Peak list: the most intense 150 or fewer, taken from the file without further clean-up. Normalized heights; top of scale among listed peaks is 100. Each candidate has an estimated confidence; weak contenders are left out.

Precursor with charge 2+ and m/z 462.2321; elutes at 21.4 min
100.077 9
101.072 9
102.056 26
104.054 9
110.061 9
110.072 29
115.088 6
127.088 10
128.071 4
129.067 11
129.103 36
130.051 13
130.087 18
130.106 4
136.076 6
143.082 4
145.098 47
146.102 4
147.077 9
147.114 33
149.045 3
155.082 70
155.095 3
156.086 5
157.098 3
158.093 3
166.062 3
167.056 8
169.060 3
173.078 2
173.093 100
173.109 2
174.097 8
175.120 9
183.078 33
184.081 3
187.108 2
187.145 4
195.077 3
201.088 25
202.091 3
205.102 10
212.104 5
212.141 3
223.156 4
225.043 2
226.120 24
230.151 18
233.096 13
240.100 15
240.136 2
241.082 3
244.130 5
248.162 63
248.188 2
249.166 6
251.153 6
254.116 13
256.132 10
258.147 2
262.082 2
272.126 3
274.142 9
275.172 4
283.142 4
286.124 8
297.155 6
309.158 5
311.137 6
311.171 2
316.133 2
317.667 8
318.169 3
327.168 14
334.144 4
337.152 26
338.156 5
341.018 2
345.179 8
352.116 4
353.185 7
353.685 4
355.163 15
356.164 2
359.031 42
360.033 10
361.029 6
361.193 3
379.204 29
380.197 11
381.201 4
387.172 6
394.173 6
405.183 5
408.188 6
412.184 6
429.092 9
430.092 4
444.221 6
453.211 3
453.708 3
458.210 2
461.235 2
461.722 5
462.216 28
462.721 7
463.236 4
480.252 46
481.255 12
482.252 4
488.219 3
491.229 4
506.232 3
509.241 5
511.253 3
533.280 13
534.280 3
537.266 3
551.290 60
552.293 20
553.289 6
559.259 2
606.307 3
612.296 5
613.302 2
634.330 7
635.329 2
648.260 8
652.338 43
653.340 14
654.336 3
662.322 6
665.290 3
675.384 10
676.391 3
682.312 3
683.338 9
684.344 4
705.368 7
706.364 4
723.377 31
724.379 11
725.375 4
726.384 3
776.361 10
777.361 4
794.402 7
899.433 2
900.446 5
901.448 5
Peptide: EAATATMTK
Match probability: 99%
Chemical formula: C37H66N10O15S
Calculated monoisotopic mass: 922.4430 Da
Precursor error: +7.2 ppm
Bond coverage: 7 of 8
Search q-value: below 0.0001
Protein match: Elongation factor 3 (CEF3, P25997)
Species: Candida albicans
Peak labels:
- 102.056: a1
- 104.054: imm. M
- 115.088: int(AA-CO)
- 129.103: y1-H2O
- 130.087: y1-NH3
- 130.106: y1-H2O M+1
- 143.082: int(AA)
- 147.114: y1
- 173.093: a2
- 174.097: a2 M+1
- 183.078: b2-H2O
- 184.081: b2-H2O M+1
- 201.088: b2
- 202.091: b2 M+1
- 205.102: int(TM-CO)
- 230.151: y2-H2O
- 233.096: int(TM)
- 244.130: a3
- 248.162: y2
- 249.166: y2 M+1
- 254.116: b3-H2O
- 256.132: int(TAT-H2O)
- 272.126: b3
- 274.142: int(TAT)
- 316.133: int(TMT-H2O)
- 317.667: y6-H2O 2+
- 318.169: y6-H2O 2+ M+1
- 334.144: int(TMT)
- 345.179: int(ATAT)
- 353.185: y7-H2O 2+
- 353.685: y7-H2O 2+ M+1
- 355.163: b4-H2O
- 356.164: b4-H2O M+1
- 361.193: y3-H2O
- 379.204: y3
- 405.183: int(TATM)
- 480.252: y4
- 481.255: y4 M+1
- 533.280: y5-H2O
- 534.280: y5-H2O M+1
- 551.290: y5
- 552.293: y5 M+1
- 634.330: y6-H2O
- 635.329: y6-H2O M+1
- 652.338: y6
- 653.340: y6 M+1
- 705.368: y7-H2O
- 723.377: y7
- 724.379: y7 M+1

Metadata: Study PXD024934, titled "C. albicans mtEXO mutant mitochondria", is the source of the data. The sample was prepared from Candida albicans. Isolated mitochondria; filter-aided sample preparation with trypsin digestion on 30 kDa spin filters; LC-MS/MS on an LTQ Orbitrap Elite. Sample conditions: material: isolated mitochondria; extract: FASP trypsin digest. The digesting enzyme was trypsin. Instrument and fragmentation method: LTQ Orbitrap Elite, HCD.